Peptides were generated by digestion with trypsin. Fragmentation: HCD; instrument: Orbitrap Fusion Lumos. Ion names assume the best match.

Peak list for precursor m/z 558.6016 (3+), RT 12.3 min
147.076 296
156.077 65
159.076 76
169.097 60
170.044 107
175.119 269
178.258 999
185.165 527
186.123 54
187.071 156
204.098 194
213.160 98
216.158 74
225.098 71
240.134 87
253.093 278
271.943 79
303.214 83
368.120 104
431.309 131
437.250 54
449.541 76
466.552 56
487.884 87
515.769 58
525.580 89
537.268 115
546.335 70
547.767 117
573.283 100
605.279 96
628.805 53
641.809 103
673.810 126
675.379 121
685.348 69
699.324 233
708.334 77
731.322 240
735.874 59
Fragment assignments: y1 at 175.119, a2 at 185.165, b2 at 213.160, y3++ at 216.158, y2 at 303.214, int(DHD) at 368.120, y3 at 431.309, y12+++ at 449.541, y13+++ at 487.884, y10-CH4SO++ at 515.769, y14+++ at 525.580, precursor-CH4SO+++ at 537.268, y4 at 546.335, y10++ at 547.767, y11-CH4SO++ at 573.283, y11++ at 605.279, y12-CH4SO++ at 641.809, y12++ at 673.810, y5 at 675.379, y13-CH4SO++ at 699.324, b7 at 708.334, y13++ at 731.322
ID: VIDHDGAGSM[Oxidation]EDKKR
Chance of being right: 0.99
Elemental formula: C67H112N22O26S | Matched intensity: 52% | Bond coverage: 11 of 14 | Precursor neutral mass: 1672.783 Da | Residues the ladder does not order: G6-A7, G8-M10